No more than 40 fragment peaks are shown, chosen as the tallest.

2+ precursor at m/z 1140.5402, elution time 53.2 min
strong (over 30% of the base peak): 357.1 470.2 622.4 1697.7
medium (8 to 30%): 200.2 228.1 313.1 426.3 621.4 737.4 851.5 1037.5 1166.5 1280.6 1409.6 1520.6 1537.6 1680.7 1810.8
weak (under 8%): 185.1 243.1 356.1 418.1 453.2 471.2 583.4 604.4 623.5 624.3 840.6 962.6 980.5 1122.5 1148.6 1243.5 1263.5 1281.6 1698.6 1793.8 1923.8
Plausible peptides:
  NIELIC(cam)QENEGENDPVLQR(+10) (prob. 0.99)
Mods: carbamidomethylation on C6 and a heavy SILAC label on R19 | Theoretical neutral mass: 2279.0727 Da | Share of listed intensity explained: 93% | Backbone bonds with an ion: 16 of 18 | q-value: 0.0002 | Protein: Microtubule-associated protein RP/EB family member 1 (MAPRE1, Q15691) | Location: 223-241 | Protein's organism: Homo sapiens | Residues the ladder does not order: N1-I2, P15-V16
What each peak is: 185.1 [y1], 200.2 [a2], 228.1 [b2], 313.1 [y2], 357.1 [b3], 426.3 [y3], 453.2 [b4-NH3], 470.2 [b4], 471.2 [b4 isotope], 583.4 [b5], 604.4 [y5-H2O], 622.4 [y5], 623.5 [y5 isotope], 737.4 [y6], 851.5 [y7], 980.5 [y8], 1037.5 [y9], 1148.6 [y10-H2O], 1166.5 [y10], 1243.5 [b10], 1263.5 [y11-NH3], 1280.6 [y11], 1281.6 [y11 isotope], 1409.6 [y12], 1520.6 [y13-NH3], 1537.6 [y13], 1680.7 [y14-NH3], 1697.7 [y14], 1698.6 [y14 isotope], 1793.8 [y15-NH3], 1810.8 [y15], 1923.8 [y16]

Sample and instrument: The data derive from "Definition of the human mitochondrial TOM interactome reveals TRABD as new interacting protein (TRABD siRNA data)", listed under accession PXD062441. Material from Homo sapiens was analysed. The sample: strain: HEK293 Flp-In T-REx; material: whole cell lysate; medium: SILAC DMEM high glucose with 10% dialyzed FBS; time: 72 h after siRNA transfection; silac mix: TRABD siRNA versus non-targeting siRNA. Digested with trypsin. The spectra come from Orbitrap Ascend, and fragmentation was by HCD. Fragment tolerance: 0.5 m/z.